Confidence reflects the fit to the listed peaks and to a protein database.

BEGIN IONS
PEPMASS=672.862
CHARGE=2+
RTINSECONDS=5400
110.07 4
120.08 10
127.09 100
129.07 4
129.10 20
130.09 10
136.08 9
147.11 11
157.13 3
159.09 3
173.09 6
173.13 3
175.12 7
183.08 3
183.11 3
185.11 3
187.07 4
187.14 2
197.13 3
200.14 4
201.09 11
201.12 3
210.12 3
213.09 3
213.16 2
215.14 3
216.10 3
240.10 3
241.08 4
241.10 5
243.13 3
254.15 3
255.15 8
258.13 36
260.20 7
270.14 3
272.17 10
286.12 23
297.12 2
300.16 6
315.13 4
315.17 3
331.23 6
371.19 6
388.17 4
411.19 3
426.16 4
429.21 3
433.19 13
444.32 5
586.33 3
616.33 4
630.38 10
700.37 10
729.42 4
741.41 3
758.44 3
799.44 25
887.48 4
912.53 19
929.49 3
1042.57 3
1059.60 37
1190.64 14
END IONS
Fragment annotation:
- immonium F, 120.08
- a(1), 127.09
- y(1), 175.12
- int VP, 197.13
- int IV, 213.16
- int NT, 216.10
- y(2)-NH3, 255.15
- a(2), 258.13
- y(2), 272.17
- b(2), 286.12
- int VNT, 315.17
- int VNTN, 429.21
- b(3), 433.19
- y(5), 586.33
- y(6), 700.37
- y(7), 799.44
- y(8), 912.53
- y(9)-NH3, 1042.57
- y(9), 1059.60
- y(10), 1190.64
Proposed sequence: (cam)-PMFIVNTNVPR
Conf.: medium

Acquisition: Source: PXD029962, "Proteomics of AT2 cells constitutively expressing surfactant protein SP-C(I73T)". Biological source: Mus musculus. Conditions of this sample: strain: C57BL/6J; material: isolated lung alveolar type 2 cells; genotype: wild type (WT/CreERT). The peptides result from digestion with trypsin. MS/MS on Q Exactive HF, fragmentation by HCD.